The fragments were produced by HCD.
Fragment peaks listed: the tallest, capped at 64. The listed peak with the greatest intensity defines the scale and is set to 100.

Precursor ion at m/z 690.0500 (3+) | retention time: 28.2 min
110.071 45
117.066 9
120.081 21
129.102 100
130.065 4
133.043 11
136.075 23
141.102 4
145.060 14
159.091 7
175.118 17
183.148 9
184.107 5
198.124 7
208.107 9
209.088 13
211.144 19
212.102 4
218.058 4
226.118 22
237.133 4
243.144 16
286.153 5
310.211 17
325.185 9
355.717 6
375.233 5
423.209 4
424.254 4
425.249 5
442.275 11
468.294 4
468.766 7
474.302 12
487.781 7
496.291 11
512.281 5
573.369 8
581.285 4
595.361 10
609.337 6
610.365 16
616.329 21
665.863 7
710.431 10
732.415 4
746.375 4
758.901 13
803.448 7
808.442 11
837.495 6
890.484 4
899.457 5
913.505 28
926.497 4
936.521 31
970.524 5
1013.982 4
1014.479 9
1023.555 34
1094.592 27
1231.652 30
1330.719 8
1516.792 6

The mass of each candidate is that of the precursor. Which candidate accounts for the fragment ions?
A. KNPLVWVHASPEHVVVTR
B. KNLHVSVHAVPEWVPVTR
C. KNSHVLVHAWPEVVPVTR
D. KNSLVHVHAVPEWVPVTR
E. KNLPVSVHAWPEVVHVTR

KNPLVWVHASPEHVVVTR, option A. A count of matched b and y ions gives 23 for A, 5 for B, 5 for C, 5 for D and 14 for E.

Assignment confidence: 90%
Ion assignments: imm. H = 110.071, imm. W = 159.091, y1 = 175.118, int PL-CO = 183.148, int NP-CO = 184.107, int PL = 211.144, int NP = 212.102, b2-NH3 = 226.118, int VH = 237.133, b2 = 243.144, int VW = 286.153, int PLV = 310.211, int NPL = 325.185, y6²⁺ = 355.717, y3 = 375.233, int NPLV = 424.254, y8²⁺ = 468.766, y4 = 474.302, b8²⁺ = 487.781, int PLVW = 496.291, y9²⁺ = 512.281, y5 = 573.369, int PLVWV = 595.361, y16³⁺ = 609.337, y11²⁺ = 616.329, y12²⁺ = 665.863, y6 = 710.431, int PLVWVH = 732.415, y13²⁺ = 758.901, y14²⁺ = 808.442, b7 = 837.495, y16²⁺ = 913.505, y8 = 936.521, y17²⁺ = 970.524, y9 = 1023.555, y10 = 1094.592, y11 = 1231.652, y12 = 1330.719, y13 = 1516.792